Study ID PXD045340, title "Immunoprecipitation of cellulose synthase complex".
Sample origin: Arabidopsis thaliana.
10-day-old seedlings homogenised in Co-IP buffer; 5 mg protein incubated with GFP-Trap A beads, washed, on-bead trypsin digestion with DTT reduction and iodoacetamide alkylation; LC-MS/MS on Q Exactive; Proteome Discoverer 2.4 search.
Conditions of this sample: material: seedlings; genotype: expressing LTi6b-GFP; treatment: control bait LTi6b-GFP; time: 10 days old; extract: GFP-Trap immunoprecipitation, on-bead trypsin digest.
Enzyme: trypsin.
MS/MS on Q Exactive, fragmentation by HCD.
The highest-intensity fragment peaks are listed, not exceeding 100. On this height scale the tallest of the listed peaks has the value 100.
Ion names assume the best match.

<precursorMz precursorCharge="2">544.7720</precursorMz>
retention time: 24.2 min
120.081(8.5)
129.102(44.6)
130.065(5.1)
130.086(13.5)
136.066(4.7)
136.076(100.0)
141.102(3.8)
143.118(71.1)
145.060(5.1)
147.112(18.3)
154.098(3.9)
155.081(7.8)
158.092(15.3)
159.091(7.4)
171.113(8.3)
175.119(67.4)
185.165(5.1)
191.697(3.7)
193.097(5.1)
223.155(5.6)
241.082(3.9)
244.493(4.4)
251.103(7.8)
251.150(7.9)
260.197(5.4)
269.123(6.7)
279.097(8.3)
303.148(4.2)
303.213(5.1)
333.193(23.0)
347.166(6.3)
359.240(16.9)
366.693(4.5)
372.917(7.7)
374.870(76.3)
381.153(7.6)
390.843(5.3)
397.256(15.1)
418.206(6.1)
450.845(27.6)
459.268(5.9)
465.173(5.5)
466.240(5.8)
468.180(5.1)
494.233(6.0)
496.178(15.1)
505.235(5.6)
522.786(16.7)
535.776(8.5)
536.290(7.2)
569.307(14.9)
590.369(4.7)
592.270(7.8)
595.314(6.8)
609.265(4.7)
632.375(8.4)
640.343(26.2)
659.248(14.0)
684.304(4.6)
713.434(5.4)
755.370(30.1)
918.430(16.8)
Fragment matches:
147.11 y1
260.20 y2
397.26 y3
569.31 y5
640.34 y6
755.37 y7
918.43 y8
171.11 b2
129.10 y1-H2O
130.09 y1-NH3
143.12 a2
381.15 internal-AGDH
136.08 Imm-Y
Likeliest peptide: GLYDAGDHIK (99%)
Molecular formula: C48H73N13O16 | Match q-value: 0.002 | Precursor neutral mass: 1087.529 Da | Order not fixed by the main ion series: G1-L2, G6-D7